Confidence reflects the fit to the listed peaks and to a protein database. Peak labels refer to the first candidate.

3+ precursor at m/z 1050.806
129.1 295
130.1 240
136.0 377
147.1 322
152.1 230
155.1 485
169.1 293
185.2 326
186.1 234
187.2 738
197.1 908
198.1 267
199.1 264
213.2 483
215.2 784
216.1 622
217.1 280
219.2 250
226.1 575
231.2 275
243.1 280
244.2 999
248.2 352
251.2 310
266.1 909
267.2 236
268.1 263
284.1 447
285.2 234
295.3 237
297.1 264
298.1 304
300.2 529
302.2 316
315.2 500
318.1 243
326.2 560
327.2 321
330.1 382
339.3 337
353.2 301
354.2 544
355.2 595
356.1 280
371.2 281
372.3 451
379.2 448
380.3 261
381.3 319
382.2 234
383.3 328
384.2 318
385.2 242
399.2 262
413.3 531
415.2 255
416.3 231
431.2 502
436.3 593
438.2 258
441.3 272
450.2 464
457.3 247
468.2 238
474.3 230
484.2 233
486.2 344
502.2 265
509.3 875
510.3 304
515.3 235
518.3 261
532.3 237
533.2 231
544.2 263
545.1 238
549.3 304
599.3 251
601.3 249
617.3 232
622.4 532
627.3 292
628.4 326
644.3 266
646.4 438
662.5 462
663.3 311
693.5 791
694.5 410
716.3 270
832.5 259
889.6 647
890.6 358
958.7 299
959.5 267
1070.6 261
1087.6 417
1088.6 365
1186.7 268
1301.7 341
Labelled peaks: nothing assigned
Candidate: not identified

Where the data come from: Sampled organism(s): Mus musculus. Spectrometer: Orbitrap Fusion Lumos. Fragments were measured at unit resolution, so match them within 0.5 m/z.